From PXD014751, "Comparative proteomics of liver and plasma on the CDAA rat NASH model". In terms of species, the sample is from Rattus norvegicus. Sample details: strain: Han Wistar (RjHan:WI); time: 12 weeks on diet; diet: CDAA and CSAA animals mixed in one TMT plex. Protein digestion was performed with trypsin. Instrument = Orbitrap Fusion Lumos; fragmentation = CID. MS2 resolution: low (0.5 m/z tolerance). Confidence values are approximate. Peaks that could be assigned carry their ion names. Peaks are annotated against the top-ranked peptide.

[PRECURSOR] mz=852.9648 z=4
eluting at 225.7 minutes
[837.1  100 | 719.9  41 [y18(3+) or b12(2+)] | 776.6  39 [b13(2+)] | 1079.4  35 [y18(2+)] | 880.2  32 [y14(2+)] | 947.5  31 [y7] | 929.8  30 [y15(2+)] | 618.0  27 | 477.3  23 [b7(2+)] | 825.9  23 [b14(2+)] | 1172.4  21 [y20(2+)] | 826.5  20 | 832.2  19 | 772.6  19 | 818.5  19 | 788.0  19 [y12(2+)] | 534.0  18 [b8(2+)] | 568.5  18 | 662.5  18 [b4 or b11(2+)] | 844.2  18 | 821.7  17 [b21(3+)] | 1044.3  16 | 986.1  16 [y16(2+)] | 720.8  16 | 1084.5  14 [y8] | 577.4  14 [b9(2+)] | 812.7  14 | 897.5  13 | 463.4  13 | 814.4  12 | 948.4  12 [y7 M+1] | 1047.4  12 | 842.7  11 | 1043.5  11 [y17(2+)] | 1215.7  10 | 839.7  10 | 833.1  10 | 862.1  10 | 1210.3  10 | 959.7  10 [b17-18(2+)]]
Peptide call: [TMT6plex]-AFLTGPHISVADLVAITELM[Oxidation]HPVSAGC[Carbamidomethyl]K[TMT6plex]
ID confidence: secure, 99%
Mods: a TMT 6/10/11-plex tag on the N-terminus, oxidation on M20, carbamidomethylation on C27 and a TMT 6/10/11-plex tag on K28 | Mass error: -1.5 ppm | Explained intensity: 52% | Bonds covered: 11 of 27 | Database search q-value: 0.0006 | Protein match: glutathione transferase (Gstt3, A0A8I6GKZ0) | Protein positions: 213-240